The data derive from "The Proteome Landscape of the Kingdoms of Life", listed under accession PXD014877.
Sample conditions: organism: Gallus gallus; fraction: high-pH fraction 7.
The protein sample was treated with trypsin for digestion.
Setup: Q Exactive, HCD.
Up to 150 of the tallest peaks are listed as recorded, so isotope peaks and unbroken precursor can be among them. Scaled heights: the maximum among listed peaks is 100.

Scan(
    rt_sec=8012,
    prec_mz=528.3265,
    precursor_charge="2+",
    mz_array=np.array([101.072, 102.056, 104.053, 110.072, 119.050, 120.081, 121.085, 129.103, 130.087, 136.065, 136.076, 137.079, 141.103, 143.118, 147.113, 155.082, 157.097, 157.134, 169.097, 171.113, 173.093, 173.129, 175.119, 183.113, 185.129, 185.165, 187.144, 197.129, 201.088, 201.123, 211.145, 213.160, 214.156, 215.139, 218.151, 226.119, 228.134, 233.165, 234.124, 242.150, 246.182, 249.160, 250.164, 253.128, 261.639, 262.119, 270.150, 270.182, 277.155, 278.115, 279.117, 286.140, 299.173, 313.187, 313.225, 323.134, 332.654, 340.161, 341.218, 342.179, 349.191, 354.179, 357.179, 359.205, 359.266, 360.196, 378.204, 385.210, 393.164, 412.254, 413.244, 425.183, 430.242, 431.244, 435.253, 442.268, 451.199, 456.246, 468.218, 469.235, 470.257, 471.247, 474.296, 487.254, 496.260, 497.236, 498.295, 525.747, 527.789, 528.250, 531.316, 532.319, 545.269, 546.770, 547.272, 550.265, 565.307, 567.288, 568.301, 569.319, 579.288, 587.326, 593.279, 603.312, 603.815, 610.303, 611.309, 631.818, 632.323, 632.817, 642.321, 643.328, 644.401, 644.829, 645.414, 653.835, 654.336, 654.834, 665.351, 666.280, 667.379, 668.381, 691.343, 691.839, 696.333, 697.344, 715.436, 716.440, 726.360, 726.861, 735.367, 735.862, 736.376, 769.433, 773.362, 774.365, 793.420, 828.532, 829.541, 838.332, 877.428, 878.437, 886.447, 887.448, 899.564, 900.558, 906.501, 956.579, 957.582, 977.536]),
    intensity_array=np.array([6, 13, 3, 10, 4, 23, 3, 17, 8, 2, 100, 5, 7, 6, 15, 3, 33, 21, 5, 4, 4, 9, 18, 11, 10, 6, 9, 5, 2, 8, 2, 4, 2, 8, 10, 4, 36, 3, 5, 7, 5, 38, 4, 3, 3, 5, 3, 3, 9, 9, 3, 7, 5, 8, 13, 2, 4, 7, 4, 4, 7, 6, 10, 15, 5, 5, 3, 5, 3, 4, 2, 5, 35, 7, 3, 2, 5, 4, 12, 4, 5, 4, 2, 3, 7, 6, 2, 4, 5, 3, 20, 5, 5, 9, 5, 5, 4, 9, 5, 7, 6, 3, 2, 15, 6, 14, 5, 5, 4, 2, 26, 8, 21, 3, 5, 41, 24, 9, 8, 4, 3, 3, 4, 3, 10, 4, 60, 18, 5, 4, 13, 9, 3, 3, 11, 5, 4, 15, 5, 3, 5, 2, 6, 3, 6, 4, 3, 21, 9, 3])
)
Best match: VGAIAIGDLVK, 0.99
Theoretical neutral mass: 1054.6386 Da; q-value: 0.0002; Measured neutral mass: 1054.638 Da; Cleavage: one end was not made by the enzyme
Assignments:
- y1, 147.113
- y2, 246.182
- y3, 359.266
- y4, 474.296
- y5, 531.316
- y6, 644.401
- y7, 715.436
- y9, 899.564
- y10, 956.579
- b2, 157.097
- b3, 228.134
- b4, 341.218
- b5, 412.254
- y1-NH3, 130.087
- a2, 129.103
- a4, 313.225
- GAI internal, 242.150
- IGD internal, 286.140
- GAIA internal, 313.187
- AIGD internal, 357.179
- GDLV internal, 385.210
- y5 isotope, 532.319
- y7 isotope, 716.440
- y10 isotope, 957.582